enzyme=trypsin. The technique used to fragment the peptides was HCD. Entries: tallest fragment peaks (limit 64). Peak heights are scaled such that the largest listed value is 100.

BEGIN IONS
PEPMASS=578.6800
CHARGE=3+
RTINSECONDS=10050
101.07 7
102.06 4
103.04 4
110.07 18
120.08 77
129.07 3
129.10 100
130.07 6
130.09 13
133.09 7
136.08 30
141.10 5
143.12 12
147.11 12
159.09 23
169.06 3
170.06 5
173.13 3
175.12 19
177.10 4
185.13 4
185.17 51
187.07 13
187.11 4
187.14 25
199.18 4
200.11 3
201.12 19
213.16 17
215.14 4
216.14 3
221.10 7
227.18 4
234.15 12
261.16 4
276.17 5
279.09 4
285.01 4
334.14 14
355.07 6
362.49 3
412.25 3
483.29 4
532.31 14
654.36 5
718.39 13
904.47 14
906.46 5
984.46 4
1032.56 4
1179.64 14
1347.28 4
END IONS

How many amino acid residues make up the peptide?
Peptide length = 14 residues.

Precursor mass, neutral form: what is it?
The neutral mass is 1733.018 Da, from (m/z − 1.00728) × 3.

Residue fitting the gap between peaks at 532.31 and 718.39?
The step is 186.08; tryptophan (W) has residue mass 186.08 and matches it.

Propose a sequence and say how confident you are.
- LVTIKFKWWGLQSK [probable]

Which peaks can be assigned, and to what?
immonium Q (101.07), immonium F (120.08), y1-H2O (129.10), y1-NH3 (130.09), y1 (147.11), immonium W (159.09), int VT-CO (173.13), a2 (185.17), int TI-CO (187.14), int VT (201.12), b2 (213.16), int TI (215.14), y2-H2O (216.14), y2 (234.15), int KF (276.17), y5 (532.31), y10 2+ (654.36), y6 (718.39), y7 (904.47), y8 (1032.56), y9 (1179.64)

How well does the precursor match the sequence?
With a calculated m/z of 578.6749, the error comes to +8.8 ppm.

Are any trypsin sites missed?
Yes, 2: after K5 and K7.

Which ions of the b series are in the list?
b2.

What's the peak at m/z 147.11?
The ion y1 accounts for m/z 147.11: the last residue (K), charge 1+.